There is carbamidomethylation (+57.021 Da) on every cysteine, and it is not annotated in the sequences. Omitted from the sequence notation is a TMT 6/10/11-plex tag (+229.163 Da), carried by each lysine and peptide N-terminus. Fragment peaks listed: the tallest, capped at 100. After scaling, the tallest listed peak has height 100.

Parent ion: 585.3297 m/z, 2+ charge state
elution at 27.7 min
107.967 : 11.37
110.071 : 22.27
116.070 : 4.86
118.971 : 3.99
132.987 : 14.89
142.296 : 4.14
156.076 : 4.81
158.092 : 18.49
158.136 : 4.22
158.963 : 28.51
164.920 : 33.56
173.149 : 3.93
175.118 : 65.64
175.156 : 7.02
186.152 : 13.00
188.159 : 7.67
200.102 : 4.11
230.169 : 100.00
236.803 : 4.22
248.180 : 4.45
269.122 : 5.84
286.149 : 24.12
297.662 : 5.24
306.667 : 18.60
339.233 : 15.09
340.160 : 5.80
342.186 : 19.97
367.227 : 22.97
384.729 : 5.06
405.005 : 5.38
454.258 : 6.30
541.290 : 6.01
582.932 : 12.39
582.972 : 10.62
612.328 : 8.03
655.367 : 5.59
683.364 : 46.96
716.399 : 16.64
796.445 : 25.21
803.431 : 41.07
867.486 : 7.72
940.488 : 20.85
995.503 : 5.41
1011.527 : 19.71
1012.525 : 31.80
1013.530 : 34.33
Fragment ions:
m/z 110.071: imm(H)
m/z 158.092: y1-NH3
m/z 175.118: y1
m/z 200.102: int AQ
m/z 230.169: intact tag
m/z 286.149: y2-NH3
m/z 297.662: b4-H2O 2+
m/z 306.667: b4 2+
m/z 339.233: a1
m/z 342.186: b5 2+
m/z 367.227: b1
m/z 454.258: b2
m/z 541.290: b3
m/z 612.328: b4
m/z 655.367: a5
m/z 683.364: b5
m/z 716.399: y7
m/z 796.445: b6
m/z 803.431: y8
m/z 867.486: b7
Assignment: HSSAALAQR [firm, 99%]
Modified residues: only the fixed ones
Elemental formula: C46[13C]4H85N16[15N]O15
Theoretical neutral mass: 1168.6516 Da
Explained intensity: 61%
Backbone bonds with an ion: 8 of 8
Protein's organism: Mus musculus

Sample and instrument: Sample: Mus musculus. Sample details: material: CD4+ T cell blasts; extract: streptavidin affinity purification; mixed: p110δ-AviTag vs control pull-down, unstimulated vs TCR-stimulated. The digest was prepared with trypsin. The spectra come from Q Exactive Plus, and fragmentation was by HCD.